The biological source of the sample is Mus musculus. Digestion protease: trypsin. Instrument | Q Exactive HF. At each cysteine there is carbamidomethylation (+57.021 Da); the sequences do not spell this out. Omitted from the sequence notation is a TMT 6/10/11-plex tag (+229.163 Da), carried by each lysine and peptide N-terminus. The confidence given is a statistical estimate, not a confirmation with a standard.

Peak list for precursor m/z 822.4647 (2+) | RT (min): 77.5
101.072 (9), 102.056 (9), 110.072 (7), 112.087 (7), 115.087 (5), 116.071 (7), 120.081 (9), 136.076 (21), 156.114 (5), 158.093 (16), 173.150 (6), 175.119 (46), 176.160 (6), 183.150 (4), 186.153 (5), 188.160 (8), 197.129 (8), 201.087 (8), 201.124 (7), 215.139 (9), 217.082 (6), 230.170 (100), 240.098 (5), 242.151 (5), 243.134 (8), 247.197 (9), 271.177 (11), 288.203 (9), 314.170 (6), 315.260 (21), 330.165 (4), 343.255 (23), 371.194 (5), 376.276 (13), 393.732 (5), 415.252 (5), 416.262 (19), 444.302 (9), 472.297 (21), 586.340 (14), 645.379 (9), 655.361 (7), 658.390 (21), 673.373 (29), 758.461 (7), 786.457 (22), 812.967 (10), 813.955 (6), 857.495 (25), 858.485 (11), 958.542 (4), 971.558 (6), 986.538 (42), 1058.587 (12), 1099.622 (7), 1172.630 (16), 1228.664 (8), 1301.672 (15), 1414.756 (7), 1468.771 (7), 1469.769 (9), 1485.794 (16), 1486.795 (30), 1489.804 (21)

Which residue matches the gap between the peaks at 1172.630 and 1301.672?
Gap: 129.042 | Match: glutamate (E) | Residue mass: 129.043

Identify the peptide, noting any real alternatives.
* LENSLAELEQLR (prob. 99%)

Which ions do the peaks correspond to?
y1 175.119 | y2 288.203 | y3 416.262 | y5 658.390 | y8 971.558 | y9 1058.587 | y10 1172.630 | y11 1301.672 | b1 343.255 | b2 472.297 | b3 586.340 | b4 673.373 | b5 786.457 | b6 857.495 | b7 986.538 | b8 1099.622 | b9 1228.664 | y1-NH3 158.093 | y2-NH3 271.177 | b4-H2O 655.361 | a1 315.260 | a2 444.302 | a4 645.379 | a5 758.461 | a7 958.542 | parent-NH3^2 813.955 | internal-AE 201.087 | internal-SL 201.124 | internal-EL-CO 215.139 | internal-QL 242.151 | internal-EL 243.134 | internal-LAE 314.170 | internal-LEQ 371.194 | immonium Q 101.072 | immonium E 102.056 | immonium R-NH3 112.087 | intact tag 230.170

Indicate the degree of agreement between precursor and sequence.
The expected m/z is 822.4619, making the error +3.4 ppm.

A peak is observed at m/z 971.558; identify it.
The peak at m/z 971.558 is assigned to y8, which represents the last 8 residues (LAELEQLR), charge 1+.

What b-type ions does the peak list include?
b1, b2, b3, b4, b5, b6, b7, b8 and b9.